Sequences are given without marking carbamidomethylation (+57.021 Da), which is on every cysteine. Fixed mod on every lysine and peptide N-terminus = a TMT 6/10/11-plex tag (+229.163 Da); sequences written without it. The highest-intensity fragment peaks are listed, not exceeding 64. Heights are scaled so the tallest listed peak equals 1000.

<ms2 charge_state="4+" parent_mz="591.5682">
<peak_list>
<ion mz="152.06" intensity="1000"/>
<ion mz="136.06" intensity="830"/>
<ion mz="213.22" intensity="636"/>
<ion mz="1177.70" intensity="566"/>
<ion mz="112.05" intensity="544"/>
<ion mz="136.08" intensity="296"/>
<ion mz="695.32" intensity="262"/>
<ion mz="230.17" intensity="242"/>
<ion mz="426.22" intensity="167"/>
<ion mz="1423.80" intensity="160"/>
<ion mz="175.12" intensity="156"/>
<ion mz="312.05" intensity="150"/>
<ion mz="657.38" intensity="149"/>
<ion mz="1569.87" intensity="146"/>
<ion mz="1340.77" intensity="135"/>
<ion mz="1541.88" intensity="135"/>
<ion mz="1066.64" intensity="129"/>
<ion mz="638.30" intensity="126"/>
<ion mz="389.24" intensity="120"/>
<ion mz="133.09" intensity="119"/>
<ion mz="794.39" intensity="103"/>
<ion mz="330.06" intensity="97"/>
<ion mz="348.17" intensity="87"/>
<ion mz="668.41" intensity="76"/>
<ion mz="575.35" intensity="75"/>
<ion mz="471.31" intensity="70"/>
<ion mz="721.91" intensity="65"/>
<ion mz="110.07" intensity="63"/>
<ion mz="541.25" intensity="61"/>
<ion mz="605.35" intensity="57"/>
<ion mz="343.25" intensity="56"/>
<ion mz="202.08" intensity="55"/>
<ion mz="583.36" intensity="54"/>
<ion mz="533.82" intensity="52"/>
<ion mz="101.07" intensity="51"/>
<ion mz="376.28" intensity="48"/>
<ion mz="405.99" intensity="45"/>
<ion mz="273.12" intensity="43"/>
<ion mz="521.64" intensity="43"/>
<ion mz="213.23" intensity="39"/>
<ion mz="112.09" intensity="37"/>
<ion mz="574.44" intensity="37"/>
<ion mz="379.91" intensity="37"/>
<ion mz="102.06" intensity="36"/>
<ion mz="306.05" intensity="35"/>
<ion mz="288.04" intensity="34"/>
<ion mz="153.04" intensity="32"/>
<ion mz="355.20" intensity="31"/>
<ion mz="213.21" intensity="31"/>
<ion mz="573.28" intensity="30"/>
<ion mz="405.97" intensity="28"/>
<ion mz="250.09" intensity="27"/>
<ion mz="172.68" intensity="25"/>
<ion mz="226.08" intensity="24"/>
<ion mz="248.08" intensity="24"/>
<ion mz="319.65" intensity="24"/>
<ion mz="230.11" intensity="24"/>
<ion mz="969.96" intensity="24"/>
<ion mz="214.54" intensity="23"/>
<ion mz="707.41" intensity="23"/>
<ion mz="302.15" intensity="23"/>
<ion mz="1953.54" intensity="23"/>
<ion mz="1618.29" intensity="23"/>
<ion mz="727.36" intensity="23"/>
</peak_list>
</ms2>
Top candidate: IQGEYKYTQVGPDHNR
Confidence: 99%
Competing matches: none in contention
Elemental formula: C99[13C]8H165N27[15N]2O31; Mass error: +0.1 ppm; Bond coverage: 11 of 15; Protein: ATP-dependent RNA helicase A (DHX9, Q08211); Organism: Homo sapiens; Precursor neutral mass: 2362.244 Da
Interpreted peaks:
ion	m/z
y1	175.12
y3	426.22
y4	541.25
y5	638.30
y5++	319.65
y6	695.32
y6++	348.17
y7	794.39
b1	343.25
b2	471.31
b4	657.38
b6	1177.70
b7	1340.77
b9	1569.87
b8-H2O	1423.80
a9	1541.88
imm(Q)	101.07
imm(E)	102.06
imm(H)	110.07
imm(R-NH3)	112.09
imm(Y)	136.08
intact tag	230.17

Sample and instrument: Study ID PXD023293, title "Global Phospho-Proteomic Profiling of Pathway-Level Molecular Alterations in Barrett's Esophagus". This one is from Homo sapiens. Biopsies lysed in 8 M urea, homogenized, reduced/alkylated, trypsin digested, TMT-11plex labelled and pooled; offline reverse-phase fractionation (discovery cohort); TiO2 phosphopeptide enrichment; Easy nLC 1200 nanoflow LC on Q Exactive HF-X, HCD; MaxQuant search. Conditions of this sample: material: esophageal biopsy; multiplexed: Barrett's esophagus, paired adjacent normal and non-Barrett's control biopsies. Proteins were cut into peptides with trypsin. The spectra were recorded on Q Exactive HF-X. The peak lists were processed by MaxQuant, which moves fragments of known charge to their 1+ m/z.